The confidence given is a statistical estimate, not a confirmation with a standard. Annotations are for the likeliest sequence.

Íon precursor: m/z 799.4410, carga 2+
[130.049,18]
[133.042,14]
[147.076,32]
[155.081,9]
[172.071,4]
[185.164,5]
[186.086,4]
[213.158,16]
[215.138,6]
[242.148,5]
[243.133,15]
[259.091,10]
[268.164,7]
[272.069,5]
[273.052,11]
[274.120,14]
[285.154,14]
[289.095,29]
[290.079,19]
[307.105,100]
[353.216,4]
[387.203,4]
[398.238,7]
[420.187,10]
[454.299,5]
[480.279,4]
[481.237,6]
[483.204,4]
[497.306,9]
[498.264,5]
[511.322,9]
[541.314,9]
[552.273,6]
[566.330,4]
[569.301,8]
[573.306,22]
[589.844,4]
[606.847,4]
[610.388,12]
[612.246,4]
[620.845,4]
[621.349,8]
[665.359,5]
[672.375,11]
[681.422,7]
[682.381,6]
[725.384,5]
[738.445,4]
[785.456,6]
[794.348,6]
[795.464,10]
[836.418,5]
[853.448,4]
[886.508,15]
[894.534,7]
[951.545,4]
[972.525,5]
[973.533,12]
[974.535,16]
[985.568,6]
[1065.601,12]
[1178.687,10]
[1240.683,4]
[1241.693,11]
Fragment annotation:
- y2, 307.11
- y1, 147.08
- y2-18, 289.10
- y2-17, 290.08
- y1-17, 130.05
- b2, 213.16
- int. LC(cam), 274.12
- imm C(cam), 133.04
- int. QGV, 285.15
- b6, 610.39
- b12, 1065.60
- b13, 1178.69
- y3, 420.19
- b9, 795.46
- b5, 511.32
- b10, 894.53
- int. IQGV, 398.24
- b7, 681.42
- int. IQ, 242.15
- a2, 185.16
- b4, 454.30
- b11, 951.55
- int. GN, 172.07
- int. LLC(cam), 387.20
- b8, 738.45
- int. QG, 186.09
Likeliest peptide: VLIQGVAGGVGNLLC(cam)Q
Confidence: confident, 99%
Molecular formula: C69H120N20O21S; Theoretical neutral mass: 1596.8658 Da; Precursor mass error: +1.1 ppm; Protein match: Uncharacterized protein LOC116307088 (LOC116307088, A0A6P8J0U0); Position in protein: 174-189; Residues whose order the peaks leave open: V1-L2, I3-Q4

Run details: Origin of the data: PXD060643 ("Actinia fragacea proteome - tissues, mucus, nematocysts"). The sample comes from Actinia fragacea. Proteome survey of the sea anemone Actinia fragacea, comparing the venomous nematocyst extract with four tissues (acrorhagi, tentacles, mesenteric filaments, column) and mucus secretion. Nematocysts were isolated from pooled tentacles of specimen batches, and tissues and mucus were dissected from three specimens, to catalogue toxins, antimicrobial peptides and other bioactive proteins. Recorded for this sample: extract: SDT buffer protein extract, trypsin digest. The digestion used trypsin. Spectra from Q Exactive HF.